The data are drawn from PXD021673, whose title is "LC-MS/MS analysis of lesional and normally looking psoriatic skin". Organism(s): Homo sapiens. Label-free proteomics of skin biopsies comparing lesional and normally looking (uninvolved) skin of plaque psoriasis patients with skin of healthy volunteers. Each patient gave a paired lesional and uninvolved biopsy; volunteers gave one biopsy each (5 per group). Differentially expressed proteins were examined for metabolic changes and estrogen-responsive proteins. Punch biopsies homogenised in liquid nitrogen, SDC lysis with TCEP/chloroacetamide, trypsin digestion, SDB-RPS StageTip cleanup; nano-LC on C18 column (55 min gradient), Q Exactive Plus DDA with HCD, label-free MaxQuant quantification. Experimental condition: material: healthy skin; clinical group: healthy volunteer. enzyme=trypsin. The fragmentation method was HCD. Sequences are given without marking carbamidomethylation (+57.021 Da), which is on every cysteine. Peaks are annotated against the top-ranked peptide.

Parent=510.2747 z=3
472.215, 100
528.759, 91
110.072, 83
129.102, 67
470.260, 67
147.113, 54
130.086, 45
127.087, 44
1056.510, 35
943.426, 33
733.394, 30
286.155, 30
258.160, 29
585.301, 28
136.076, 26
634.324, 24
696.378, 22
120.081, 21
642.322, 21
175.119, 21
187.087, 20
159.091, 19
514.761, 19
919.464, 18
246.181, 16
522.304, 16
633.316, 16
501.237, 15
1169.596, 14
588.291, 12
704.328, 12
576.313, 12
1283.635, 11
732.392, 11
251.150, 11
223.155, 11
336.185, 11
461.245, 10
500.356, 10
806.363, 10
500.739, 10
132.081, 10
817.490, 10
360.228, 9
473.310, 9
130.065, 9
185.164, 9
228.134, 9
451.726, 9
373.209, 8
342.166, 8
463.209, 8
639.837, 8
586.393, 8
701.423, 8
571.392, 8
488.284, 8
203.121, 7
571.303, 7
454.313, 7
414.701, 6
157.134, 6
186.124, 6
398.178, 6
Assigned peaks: b7++ at 472.215, b8++ at 528.759, imm H at 110.072, y1-H2O at 129.102, y1 at 147.113, y1-NH3 at 130.086, b8 at 1056.510, b7 at 943.426, b9++ at 585.301, imm Y at 136.076, y11++ at 696.378, b10++ at 642.322, y2 at 246.181, b10-H2O++ at 633.316, b9 at 1169.596, b10 at 1283.635, b2 at 251.150, a2 at 223.155, y3 at 360.228, y4 at 473.310, internal LN at 228.134, b7-H2O++ at 463.209, y10++ at 639.837, y5 at 586.393, y6 at 701.423, b6++ at 414.701
Candidate: HLREYQ(deam)DLLNVK, 0.95
PTMs: deamidation on Q6
Molecular formula: C68H109N19O21
Calculated monoisotopic mass: 1527.8045 Da
Precursor mass error: -1.5 ppm
Share of listed intensity explained: 56%
Bonds covered: 8 of 11
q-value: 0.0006
Measured neutral mass: 1527.802 Da
Residues whose order the peaks leave open: R3-Q6